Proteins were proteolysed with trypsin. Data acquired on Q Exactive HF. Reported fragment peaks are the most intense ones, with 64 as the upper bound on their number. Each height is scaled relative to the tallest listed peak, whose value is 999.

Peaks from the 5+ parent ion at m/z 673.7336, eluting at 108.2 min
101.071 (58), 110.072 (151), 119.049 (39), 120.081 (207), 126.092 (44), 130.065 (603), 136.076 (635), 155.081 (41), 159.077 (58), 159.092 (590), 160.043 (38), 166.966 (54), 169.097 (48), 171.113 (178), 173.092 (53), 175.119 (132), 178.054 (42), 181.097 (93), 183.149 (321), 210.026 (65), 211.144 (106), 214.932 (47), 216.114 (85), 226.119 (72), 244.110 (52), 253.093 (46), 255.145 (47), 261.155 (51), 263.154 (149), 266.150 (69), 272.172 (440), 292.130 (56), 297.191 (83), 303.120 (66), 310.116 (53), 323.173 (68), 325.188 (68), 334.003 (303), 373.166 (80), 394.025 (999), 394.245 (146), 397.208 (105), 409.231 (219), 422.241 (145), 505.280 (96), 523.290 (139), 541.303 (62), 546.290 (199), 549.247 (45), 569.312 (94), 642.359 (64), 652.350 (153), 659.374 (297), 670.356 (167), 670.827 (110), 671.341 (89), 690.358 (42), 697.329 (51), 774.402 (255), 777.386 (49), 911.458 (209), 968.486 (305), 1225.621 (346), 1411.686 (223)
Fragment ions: no assignments
Best hit: none found